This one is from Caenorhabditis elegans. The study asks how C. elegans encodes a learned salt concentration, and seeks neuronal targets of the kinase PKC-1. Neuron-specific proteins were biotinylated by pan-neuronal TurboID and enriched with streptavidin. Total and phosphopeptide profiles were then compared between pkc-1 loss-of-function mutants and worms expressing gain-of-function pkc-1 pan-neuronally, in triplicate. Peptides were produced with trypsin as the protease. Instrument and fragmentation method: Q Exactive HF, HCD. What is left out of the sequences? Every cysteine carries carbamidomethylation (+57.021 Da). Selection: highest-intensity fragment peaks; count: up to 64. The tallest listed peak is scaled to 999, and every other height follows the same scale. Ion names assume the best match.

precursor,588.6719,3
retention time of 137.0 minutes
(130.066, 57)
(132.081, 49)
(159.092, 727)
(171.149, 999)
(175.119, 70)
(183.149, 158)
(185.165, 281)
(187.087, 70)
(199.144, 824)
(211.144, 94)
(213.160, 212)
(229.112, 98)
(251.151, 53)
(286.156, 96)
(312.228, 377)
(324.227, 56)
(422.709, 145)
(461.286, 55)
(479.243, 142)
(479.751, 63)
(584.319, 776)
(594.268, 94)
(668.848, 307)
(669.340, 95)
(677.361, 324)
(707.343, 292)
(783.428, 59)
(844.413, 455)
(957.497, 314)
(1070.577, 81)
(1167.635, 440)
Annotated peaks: 171.149: a2+ | 199.144: b2+ | 584.319: y10++ | 159.092: Imm-W | 844.413: y7+ | 1167.635: y10+ | 312.228: b3+ | 677.361: y11++ | 957.497: y8+ | 668.848: y11-NH3++ | 707.343: y6+ | 185.165: internal VL-CO | 213.160: internal VL | 183.149: internal PI-CO | 422.709: y7++ | 479.243: y8++ | 286.156: internal VW | 594.268: y5+ | 211.144: internal PI | 1070.577: y9+ | 175.119: y1+ | 783.428: y13++ | 324.227: internal PIL | 461.286: internal PILH | 251.151: internal LH
Top candidate: VVLVWPILHLCSTAR (0.99)
Modified residues: only the fixed ones; Calculated mass: 1762.9916 Da; Share of listed intensity explained: 95%; Bond coverage: 10 of 14; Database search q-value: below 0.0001; Source protein: Very-long-chain (3R)-3-hydroxyacyl-CoA dehydratase hpo-8 (hpo-8, O17040); Protein's organism: Caenorhabditis elegans; Measured neutral mass: 1762.994 Da; Order not fixed by the main ion series: C11-A14